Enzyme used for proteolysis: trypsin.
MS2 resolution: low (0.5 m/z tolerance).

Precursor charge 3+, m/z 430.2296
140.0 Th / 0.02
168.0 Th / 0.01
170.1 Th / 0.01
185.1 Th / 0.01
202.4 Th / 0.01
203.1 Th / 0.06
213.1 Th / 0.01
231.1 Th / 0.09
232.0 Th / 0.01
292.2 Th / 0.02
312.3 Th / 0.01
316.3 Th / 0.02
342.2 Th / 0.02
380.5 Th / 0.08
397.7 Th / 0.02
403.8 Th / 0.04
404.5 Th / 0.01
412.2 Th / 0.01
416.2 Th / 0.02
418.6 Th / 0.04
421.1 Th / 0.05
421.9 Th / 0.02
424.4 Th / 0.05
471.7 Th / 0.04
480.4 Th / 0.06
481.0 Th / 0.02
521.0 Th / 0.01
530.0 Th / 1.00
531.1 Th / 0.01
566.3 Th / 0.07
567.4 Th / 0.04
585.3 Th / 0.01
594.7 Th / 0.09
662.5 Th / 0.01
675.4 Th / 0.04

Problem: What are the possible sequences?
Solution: TEVQAEIDKQK - near certain, 99%

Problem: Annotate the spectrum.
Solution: 530.0 (y9++), 231.1 (b2), 594.7 (y10++), 380.5 (y6++), 203.1 (a2), 480.4 (y8++), 424.4 (p-H2O+++)

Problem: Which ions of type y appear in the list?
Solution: y6, y8, y9 and y10.

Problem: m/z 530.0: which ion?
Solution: At m/z 530.0 the ion is y9++, which denotes the last 9 residues (VQAEIDKQK), charge 2+.